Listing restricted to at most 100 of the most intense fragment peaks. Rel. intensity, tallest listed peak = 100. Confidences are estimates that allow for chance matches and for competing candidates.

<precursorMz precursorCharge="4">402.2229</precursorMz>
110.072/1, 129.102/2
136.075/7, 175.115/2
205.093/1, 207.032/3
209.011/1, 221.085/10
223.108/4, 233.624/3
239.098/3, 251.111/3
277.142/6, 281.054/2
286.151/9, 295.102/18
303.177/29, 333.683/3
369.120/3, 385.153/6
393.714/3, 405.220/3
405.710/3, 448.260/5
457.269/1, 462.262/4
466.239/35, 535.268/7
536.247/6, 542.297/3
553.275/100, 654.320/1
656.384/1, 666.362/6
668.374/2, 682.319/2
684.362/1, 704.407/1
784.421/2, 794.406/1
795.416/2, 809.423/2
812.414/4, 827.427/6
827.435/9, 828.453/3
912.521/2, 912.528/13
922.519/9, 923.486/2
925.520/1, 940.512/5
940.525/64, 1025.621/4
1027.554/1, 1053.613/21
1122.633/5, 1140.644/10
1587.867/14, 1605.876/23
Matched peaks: 175.115 -> y1 +R | 303.177 -> y2 +Q | 466.239 -> y3 +Y | 233.624 -> y3++ | 553.275 -> y4 +S | 277.142 -> y4++ | 666.362 -> y5 +L | 333.683 -> y5++ | 542.297 -> b4 | 827.435 -> b7 +PTS | 940.525 -> b8 +L | 1053.613 -> b9 +L | 1140.644 -> b10 +S | 286.151 -> y2-NH3 | 535.268 -> y4-H2O | 536.247 -> y4-NH3 | 809.423 -> b7-H2O | 405.220 -> b7-H2O++ | 405.710 -> b7-NH3++ | 922.519 -> b8-H2O | 923.486 -> b8-NH3 | 1122.633 -> b10-H2O | 912.528 -> a8 | 1605.876 -> p | 136.075 -> Imm-Y
Proposed peptide: KQERPTSLLSYQR
Estimated confidence: 99%
PTMs: none; Precursor mass error: -0.6 ppm; Intensity explained: 75%; Protein: Calicin (CCIN, F1ST87); Species: Sus scrofa; Observed mass: 1604.862 Da

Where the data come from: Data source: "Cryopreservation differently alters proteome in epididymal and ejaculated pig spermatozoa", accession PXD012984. The origin of the sample is Sus scrofa domesticus. Sperm pellets extracted in urea/thiourea/CHAPS buffer, cleaned by 1D SDS-PAGE, in-gel trypsin digestion; nanoLC C18 180 min gradient on TripleTOF 5600, data-dependent acquisition for the spectral library and SWATH for quantification. Sample conditions: material: spermatozoa. Protease used: trypsin. Mass spectrometer used: TripleTOF 5600.